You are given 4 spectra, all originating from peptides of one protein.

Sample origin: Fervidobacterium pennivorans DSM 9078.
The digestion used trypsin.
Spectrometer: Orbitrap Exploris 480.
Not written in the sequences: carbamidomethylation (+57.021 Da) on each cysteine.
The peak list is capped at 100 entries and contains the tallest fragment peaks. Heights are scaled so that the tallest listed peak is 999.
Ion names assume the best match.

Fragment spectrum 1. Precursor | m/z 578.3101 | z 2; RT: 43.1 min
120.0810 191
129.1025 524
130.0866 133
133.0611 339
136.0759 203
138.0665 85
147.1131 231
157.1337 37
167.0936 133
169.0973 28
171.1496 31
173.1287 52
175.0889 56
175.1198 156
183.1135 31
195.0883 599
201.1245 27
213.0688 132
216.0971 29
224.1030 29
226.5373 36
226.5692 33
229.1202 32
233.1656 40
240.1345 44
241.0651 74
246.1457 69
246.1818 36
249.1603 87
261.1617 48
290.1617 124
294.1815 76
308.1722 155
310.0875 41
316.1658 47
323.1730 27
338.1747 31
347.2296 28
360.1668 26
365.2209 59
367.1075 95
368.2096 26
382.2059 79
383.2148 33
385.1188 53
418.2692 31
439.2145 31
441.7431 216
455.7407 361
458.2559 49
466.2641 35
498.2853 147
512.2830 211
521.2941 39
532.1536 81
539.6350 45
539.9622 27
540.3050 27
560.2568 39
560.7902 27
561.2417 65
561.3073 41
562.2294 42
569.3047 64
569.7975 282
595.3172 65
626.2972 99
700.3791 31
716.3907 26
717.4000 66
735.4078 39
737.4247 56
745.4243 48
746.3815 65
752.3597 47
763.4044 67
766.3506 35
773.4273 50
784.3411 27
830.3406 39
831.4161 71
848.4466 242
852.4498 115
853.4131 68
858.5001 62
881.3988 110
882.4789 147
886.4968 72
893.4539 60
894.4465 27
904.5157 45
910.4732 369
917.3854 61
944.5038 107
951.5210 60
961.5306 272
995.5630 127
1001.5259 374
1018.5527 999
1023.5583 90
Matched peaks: y1 +N (133.0611) | y2 +I (246.1457) | y5 +PAF (561.3073) | y6 +R (717.4000) | y7 +M (848.4466) | y8 +I (961.5306) | y9 +G (1018.5527) | b2 +HG (195.0883) | b3 +I (308.1722) | b4 +M (439.2145) | b5 +R (595.3172) | b7 +PA (763.4044) | b7(2+) (382.2059) | b8 +F (910.4732) | b8(2+) (455.7407) | b9 +I (1023.5583) | b9(2+) (512.2830) | y2-17 (229.1202) | y6-17 (700.3791) | y7-17 (831.4161) | y8-17 (944.5038) | y9-17 (1001.5259) | b3-18 (290.1617) | b6-17(2+) (338.1747) | b7-17 (746.3815) | b8-17 (893.4539) | a2 (167.0936) | a7 (735.4078) | a8 (882.4789) | a9 (995.5630) | p-18(2+) (569.3047) | p-17(2+) (569.7975) | int(PA) (169.0973) | int(FI-28) (233.1656) | int(FI) (261.1617) | int(PAF) (316.1658) | int(GIMR) (458.2559) | int(IMRP) (498.2853) | Imm-F (120.0810)
Interpretation: HGIMRPAFIN
Certainty: near certain

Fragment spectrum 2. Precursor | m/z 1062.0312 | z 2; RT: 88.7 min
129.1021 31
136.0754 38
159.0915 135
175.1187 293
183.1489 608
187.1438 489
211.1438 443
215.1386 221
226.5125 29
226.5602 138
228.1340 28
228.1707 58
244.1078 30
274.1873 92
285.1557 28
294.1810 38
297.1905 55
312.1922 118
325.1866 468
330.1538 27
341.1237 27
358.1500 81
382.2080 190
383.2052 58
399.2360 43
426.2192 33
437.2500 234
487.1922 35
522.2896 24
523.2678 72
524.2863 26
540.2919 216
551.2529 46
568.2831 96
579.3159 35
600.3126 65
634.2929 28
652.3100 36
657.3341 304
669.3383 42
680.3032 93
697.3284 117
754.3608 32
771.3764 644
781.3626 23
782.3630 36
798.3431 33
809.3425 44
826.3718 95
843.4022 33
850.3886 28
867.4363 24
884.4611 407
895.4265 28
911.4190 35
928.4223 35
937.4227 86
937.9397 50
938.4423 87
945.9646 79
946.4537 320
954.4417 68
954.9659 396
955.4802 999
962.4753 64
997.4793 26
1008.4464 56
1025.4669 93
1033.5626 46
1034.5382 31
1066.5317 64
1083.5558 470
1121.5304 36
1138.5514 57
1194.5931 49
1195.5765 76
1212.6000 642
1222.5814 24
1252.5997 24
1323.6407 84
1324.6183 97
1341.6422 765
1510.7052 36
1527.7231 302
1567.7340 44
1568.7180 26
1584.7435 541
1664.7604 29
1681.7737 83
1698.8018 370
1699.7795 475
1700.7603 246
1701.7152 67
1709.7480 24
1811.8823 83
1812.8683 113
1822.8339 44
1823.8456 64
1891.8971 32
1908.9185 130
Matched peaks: y1 +R (175.1187) | y2 +V (274.1873) | y3 +Y (437.2500) | y4 +Y (600.3126) | y5 +G (657.3341) | y6 +N (771.3764) | y7 +I (884.4611) | y9 +QA (1083.5558) | y10 +E (1212.6000) | y11 +E (1341.6422) | y12 +W (1527.7231) | y13 +G (1584.7435) | y15 +LN (1811.8823) | y16 +P (1908.9185) | y16(2+) (954.9659) | b2 +TL (215.1386) | b3 +P (312.1922) | y7-17 (867.4363) | y9-17 (1066.5317) | y10-18 (1194.5931) | y10-17 (1195.5765) | y11-18 (1323.6407) | y11-17 (1324.6183) | y12-17 (1510.7052) | y16-17 (1891.8971) | y16-18(2+) (945.9646) | y16-17(2+) (946.4537) | b3-18 (294.1810) | b5-17 (522.2896) | b6-17 (579.3159) | b11-17 (1222.5814) | a2 (187.1438) | int(LP-28) (183.1489) | int(LP) (211.1438) | int(LN) (228.1340) | int(GW) (244.1078) | int(LNG) (285.1557) | int(PLN) (325.1866) | int(NGW) (358.1500) | int(PLNG) (382.2080) | int(NGWE) (487.1922) | int(PLNGW) (568.2831) | int(PLNGWE) (697.3284) | Imm-Y (136.0754) | Imm-W (159.0915)
Interpretation: TLPLNGWEEQAINGYYVR
Certainty: near certain

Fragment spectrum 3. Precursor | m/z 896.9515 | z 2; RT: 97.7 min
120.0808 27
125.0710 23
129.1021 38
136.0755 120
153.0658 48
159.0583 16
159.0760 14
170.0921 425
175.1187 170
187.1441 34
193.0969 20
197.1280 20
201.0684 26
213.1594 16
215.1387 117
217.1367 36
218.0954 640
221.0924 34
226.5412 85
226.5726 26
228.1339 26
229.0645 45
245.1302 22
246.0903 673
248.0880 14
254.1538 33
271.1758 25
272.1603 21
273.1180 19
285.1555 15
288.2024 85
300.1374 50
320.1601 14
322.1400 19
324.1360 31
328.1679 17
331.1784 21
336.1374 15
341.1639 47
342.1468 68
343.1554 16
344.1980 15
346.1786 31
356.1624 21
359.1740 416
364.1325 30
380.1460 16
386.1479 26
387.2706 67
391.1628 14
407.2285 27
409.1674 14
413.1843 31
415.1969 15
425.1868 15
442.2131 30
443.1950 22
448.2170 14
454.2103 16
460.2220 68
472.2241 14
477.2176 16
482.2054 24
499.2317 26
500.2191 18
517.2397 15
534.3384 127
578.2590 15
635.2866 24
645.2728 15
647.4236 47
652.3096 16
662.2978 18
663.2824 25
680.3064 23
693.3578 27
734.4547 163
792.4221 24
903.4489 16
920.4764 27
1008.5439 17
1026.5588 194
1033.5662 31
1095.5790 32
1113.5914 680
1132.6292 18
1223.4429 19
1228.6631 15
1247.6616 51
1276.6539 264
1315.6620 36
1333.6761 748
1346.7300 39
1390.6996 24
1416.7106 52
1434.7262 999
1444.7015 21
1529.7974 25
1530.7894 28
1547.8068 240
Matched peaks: y1 +R (175.1187) | y2 +L (288.2024) | y3 +V (387.2706) | y4 +F (534.3384) | y5 +I (647.4236) | y6 +S (734.4547) | y8 +EY (1026.5588) | y9 +S (1113.5914) | y10 +Y (1276.6539) | y11 +G (1333.6761) | y12 +T (1434.7262) | y13 +L (1547.8068) | b2 +NM (246.0903) | b3 +L (359.1740) | b4 +T (460.2220) | b5 +G (517.2397) | b6 +Y (680.3064) | y2-17 (271.1758) | y8-18 (1008.5439) | y9-18 (1095.5790) | y11-18 (1315.6620) | y12-18 (1416.7106) | y13-18 (1529.7974) | y13-17 (1530.7894) | b2-17 (229.0645) | b3-18 (341.1639) | b3-17 (342.1468) | b4-18 (442.2131) | b4-17 (443.1950) | b5-18 (499.2317) | b5-17 (500.2191) | b6-18 (662.2978) | b6-17 (663.2824) | a2 (218.0954) | a3 (331.1784) | a6 (652.3096) | int(TG) (159.0760) | int(LT-28) (187.1441) | int(GY-28) (193.0969) | int(LT-18) (197.1280) | int(VL) (213.1594) | int(LT) (215.1387) | int(ML-28) (217.1367) | int(GY) (221.0924) | int(ML) (245.1302) | int(LTG) (272.1603) | int(TGY) (322.1400) | int(MLT-18) (328.1679) | int(MLT) (346.1786) | int(YSE) (380.1460) | Imm-F (120.0808) | Imm-Y (136.0755)
Interpretation: NMLTGYSEYSIFVLR
Certainty: near certain

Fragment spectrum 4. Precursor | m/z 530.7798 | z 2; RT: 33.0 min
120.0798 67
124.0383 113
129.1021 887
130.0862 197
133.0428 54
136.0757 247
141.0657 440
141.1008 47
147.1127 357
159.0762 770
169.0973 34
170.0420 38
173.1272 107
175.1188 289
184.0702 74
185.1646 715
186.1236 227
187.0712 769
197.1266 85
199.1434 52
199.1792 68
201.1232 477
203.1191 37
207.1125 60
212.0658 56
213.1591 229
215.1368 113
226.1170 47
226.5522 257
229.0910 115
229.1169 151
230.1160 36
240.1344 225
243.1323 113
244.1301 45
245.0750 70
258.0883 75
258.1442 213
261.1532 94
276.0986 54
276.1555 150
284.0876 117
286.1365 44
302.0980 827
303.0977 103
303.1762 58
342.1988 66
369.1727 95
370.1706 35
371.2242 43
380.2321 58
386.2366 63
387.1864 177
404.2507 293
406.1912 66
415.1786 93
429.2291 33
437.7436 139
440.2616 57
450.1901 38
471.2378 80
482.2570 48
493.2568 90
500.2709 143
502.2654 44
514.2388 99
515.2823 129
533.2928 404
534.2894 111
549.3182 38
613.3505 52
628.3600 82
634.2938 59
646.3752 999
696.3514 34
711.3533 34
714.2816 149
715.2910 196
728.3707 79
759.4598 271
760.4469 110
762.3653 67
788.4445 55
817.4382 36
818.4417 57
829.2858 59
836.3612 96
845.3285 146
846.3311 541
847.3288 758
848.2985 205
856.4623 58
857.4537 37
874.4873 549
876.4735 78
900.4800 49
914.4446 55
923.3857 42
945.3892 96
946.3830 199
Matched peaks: y1 +K (147.1127) | y2 +E (276.1555) | y3 +K (404.2507) | y4 +E (533.2928) | y5 +L (646.3752) | y6 +I (759.4598) | y6(2+) (380.2321) | y7 +D (874.4873) | y7(2+) (437.7436) | y8(2+) +E (502.2654) | b2 +GE (187.0712) | b3 +D (302.0980) | b4 +I (415.1786) | b8 (914.4446) | y1-18 (129.1021) | y1-17 (130.0862) | y2-18 (258.1442) | y3-18 (386.2366) | y4-18 (515.2823) | y5-18 (628.3600) | y6-18(2+) (371.2242) | y7-17 (857.4537) | y7-17(2+) (429.2291) | b3-18 (284.0876) | a2 (159.0762) | a4 (387.1864) | int(DI-28) (201.1232) | int(LE-28) (215.1368) | int(DI) (229.1169) | int(LE) (243.1323) | int(ED) (245.0750) | int(LEKE) (500.2709)
Interpretation: GEDILEKEK
Certainty: near certain

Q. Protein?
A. Aspartate carbamoyltransferase (Ferpe_0278, H9UA76).

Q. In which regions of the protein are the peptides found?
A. NMLTGYSEYSIFVLR (99-113), HGIMRPAFIN (134-143), GEDILEKEK (257-265), TLPLNGWEEQAINGYYVR (306-323).

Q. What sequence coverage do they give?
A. A total of 52 of 522 residues (10%).